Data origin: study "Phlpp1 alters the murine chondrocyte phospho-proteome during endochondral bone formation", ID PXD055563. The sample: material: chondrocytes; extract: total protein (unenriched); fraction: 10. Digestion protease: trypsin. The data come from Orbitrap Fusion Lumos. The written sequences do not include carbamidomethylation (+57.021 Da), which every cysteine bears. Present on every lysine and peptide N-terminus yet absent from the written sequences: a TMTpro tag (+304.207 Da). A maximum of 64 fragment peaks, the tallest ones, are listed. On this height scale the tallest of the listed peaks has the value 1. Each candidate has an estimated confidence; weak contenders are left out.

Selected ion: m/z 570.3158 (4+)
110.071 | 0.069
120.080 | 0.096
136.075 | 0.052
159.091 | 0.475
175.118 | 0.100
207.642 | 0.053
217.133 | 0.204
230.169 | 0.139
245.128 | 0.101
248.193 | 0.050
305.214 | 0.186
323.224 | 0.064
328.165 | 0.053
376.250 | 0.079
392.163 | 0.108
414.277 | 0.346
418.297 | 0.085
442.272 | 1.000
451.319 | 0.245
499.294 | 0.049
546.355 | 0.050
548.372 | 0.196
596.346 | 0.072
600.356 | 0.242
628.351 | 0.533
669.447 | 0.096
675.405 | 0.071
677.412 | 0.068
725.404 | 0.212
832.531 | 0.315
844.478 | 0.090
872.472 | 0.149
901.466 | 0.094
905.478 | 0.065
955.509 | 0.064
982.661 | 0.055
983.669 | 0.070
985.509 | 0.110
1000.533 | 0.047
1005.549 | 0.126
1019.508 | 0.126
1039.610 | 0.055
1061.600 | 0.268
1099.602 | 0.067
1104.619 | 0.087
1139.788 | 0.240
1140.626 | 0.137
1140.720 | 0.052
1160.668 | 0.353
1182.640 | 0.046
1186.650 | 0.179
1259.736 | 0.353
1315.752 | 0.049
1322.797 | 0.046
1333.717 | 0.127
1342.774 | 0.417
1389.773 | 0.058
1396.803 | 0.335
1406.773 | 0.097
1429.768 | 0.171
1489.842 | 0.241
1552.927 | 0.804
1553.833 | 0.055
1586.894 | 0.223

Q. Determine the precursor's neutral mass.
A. The value is 2277.234 Da, the product of (m/z − 1.00728) and 4.

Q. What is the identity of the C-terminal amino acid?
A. Residue: lysine (K).

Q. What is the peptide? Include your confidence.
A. HWPFM[+15.9949]VVNDAGRPK
Posterior probability: 0.99

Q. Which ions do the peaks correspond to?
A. 110.071 (immonium H) | 120.080 (immonium F) | 159.091 (immonium W) | 217.133 (int(PF-CO)) | 245.128 (int(PF)) | 305.214 (cleaved tag) | 392.163 (int(PFM[+15.9949])) | 414.277 (a1) | 442.272 (b1) | 451.319 (y1) | 548.372 (y2) | 600.356 (a2) | 628.351 (b2) | 725.404 (b3) | 832.531 (y5) | 844.478 (a4) | 872.472 (b4) | 955.509 (b5-CH4SO) | 1019.508 (b5) | 1061.600 (y7) | 1160.668 (y8) | 1259.736 (y9) | 1342.774 (y10-CH4SO) | 1406.773 (y10) | 1489.842 (y11-CH4SO) | 1553.833 (y11) | 1586.894 (y12-CH4SO)

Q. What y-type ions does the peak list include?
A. y1, y2, y5, y7, y8, y9, y10 and y11.

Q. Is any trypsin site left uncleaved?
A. No missed sites.

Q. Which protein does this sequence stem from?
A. Heat shock cognate 71 kDa protein (Hspa8, P63017), residues 89 to 102.

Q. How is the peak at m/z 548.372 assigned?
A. The ion observed at m/z 548.372 is y2. It represents the last 2 residues (PK), charge 1+.